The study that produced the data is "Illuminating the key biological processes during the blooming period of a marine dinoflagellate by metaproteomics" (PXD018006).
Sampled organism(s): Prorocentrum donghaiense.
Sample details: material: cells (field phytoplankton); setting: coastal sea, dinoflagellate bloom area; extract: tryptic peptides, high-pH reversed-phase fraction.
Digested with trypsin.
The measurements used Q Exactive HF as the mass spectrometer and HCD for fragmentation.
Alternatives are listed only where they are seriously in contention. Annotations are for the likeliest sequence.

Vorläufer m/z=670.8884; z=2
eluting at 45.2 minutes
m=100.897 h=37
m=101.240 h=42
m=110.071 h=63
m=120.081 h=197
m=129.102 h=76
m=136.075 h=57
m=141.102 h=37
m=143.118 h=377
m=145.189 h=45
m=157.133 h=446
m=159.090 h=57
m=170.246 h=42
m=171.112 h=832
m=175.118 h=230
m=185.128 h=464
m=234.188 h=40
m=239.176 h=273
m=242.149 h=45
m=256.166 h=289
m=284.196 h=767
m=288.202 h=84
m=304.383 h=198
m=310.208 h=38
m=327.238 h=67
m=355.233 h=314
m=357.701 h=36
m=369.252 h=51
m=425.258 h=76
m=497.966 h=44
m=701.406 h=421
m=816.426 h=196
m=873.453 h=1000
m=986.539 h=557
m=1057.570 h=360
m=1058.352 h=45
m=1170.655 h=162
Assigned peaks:
175.118,y1
288.202,y2
425.258,y3
701.406,y5
816.426,y6
873.453,y7
986.539,y8
1057.570,y9
1170.655,y10
171.112,b2
284.196,b3
355.233,b4
143.118,a2
327.238,a4
157.133,internal AL-CO
185.128,internal AL
242.149,internal ALG
256.166,internal ALA
110.071,immonium H
136.075,immonium Y
Matches:
1) VALALGDYLHIR: 99%
Mods: none
Formula: C62H101N17O16
Calculated mass: 1339.7612 Da
Cleavages seen: 9 of 11
Neutral mass: 1339.762 Da
Order taken from the database: V1-A2, Y8-L9